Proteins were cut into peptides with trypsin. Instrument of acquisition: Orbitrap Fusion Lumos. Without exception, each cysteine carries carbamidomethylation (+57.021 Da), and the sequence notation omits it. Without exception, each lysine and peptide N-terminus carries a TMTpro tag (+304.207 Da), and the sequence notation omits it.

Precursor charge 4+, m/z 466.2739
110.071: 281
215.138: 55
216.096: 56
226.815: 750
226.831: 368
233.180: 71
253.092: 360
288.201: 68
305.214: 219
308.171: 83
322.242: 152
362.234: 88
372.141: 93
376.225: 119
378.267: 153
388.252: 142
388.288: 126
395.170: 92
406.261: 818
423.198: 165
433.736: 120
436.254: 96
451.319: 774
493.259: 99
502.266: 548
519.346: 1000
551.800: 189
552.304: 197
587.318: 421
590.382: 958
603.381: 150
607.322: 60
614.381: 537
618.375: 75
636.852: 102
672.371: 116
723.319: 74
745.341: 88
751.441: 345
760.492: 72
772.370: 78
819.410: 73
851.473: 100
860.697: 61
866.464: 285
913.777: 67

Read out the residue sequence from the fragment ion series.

The precursor at m/z 466.2739, charge 4+, has a neutral mass of 1861.066 Da.

The y-ion series, read from the C-terminus, with a start of 19.018 (water plus a proton):
y1 451.319: +432.301 = K(+304.21)
y2 614.381: +163.062 = Y
y3 751.441: +137.060 = H
y4 866.464: +115.023 = perhaps D
Interval from the last y ion to the full peptide (MH+): 995.61 = residues left unassigned

From the N-terminus, the b series, with one proton (1.007) as its origin:
b1 406.261: +405.254 = T with the terminal +304.21
b2 519.346: +113.085 = L/I
b3 590.382: +71.036 = A
b5 760.492: +170.110 = a gap (could be A + V, or G + L/I, in either order)

From b 760.492, y 866.464 and the neutral mass: 236.13 = a gap (could be H + V, in either order)

That gives TLA(170.110 Da)(236.13 Da)(115.023 Da)HYK; these steps do not settle the rest. I and L are not distinguished.

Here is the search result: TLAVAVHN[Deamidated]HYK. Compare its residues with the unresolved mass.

VA weighs 170.106, for the gap of 170.110.
VH weighs 236.127, for the gap of 236.13.
N[Deamidated] weighs 115.027, for the gap of 115.023.
Total: 1861.071 Da calculated, 1861.066 Da from the precursor.

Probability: 99%
Peak annotations:
451.319	y(1)
614.381	y(2)
751.441	y(3)
376.225	y(3) 2+
866.464	y(4)
433.736	y(4) 2+
502.266	y(5) 2+
551.800	y(6) 2+
587.318	y(7) 2+
636.852	y(8) 2+
672.371	y(9) 2+
406.261	b(1)
519.346	b(2)
590.382	b(3)
760.492	b(5)
378.267	a(1)
253.092	int(HN[Deamidated])
308.171	int(AVH)
423.198	int(AVHN[Deamidated])
110.071	imm. H
305.214	intact tag
552.304	y(6) 2+ isotope